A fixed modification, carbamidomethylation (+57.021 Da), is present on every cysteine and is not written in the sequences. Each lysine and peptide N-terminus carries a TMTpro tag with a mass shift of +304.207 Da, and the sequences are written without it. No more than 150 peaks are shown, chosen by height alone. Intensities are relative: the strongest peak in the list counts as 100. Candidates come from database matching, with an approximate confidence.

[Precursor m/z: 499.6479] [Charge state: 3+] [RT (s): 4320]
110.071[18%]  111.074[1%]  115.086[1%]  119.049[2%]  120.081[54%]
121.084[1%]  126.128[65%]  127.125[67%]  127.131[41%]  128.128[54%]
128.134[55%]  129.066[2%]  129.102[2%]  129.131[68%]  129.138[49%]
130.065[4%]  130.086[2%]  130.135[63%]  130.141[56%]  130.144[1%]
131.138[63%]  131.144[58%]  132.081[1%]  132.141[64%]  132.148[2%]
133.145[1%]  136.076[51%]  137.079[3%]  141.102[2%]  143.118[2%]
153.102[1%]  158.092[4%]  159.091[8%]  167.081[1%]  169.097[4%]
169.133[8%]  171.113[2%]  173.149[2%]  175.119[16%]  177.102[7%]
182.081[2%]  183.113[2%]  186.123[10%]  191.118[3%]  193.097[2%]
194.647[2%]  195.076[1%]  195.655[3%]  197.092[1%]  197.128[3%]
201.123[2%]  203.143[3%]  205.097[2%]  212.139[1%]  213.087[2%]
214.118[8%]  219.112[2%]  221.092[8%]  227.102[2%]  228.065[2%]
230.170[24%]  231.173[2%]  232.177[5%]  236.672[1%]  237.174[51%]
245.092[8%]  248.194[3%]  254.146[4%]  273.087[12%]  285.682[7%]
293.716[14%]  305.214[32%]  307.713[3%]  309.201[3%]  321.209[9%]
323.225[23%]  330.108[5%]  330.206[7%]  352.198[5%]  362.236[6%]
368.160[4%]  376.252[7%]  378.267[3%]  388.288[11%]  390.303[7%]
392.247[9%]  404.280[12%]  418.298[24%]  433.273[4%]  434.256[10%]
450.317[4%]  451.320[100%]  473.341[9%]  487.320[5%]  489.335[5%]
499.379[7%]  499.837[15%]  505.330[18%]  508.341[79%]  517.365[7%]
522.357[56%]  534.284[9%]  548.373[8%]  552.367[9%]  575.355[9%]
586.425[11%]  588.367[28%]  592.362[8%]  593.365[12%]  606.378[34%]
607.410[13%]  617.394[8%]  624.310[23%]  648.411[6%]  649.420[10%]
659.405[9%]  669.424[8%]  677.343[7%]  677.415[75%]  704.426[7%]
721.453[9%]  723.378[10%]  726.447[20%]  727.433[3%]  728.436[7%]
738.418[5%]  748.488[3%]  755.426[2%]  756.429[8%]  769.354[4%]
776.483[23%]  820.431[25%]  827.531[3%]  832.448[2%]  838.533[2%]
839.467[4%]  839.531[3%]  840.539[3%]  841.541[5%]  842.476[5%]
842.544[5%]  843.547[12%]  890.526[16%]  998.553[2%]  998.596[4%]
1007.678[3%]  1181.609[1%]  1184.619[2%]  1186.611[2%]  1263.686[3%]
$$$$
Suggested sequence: LSTAVNVGK (firm, 99%)
Modified residues: only the fixed ones
Elemental formula: C54[13C]14H119N13[15N]4O19
Precursor mass error: -0.0 ppm
Intensity explained: 58%
Bond coverage: 8 of 8
Protein: Solute carrier family 41 member 2 (Slc41a2, Q8BYR8)
Residues: 218-226
Peak assignments:
451.320,y1
508.341,y2
677.415,b4
129.131,tag reporter
127.125,tag reporter
126.128,tag reporter
132.141,tag reporter
130.135,tag reporter
131.138,tag reporter
131.144,tag reporter
130.141,tag reporter
128.134,tag reporter
128.128,tag reporter
129.138,tag reporter
127.131,tag reporter
606.378,b3
305.214,intact tag
588.367,b3-H2O
418.298,b1
776.483,b5
505.330,b2
890.526,b6
607.410,y3
649.420,a4
659.405,b4-H2O
721.453,y4
704.426,y4-NH3
390.303,a1
487.320,b2-H2O
748.488,a5
132.148,tag reporter
133.145,tag reporter
130.144,tag reporter

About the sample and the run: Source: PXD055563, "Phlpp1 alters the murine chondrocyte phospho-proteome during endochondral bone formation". Source organism: Mus musculus. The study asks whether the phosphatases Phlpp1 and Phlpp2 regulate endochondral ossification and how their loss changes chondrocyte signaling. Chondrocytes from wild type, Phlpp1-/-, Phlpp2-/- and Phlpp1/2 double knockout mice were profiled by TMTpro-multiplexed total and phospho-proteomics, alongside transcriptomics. Experimental condition: material: chondrocytes; extract: total protein (unenriched); fraction: 04. Cleavage enzyme: trypsin. The instrument in this experiment was Orbitrap Fusion Lumos.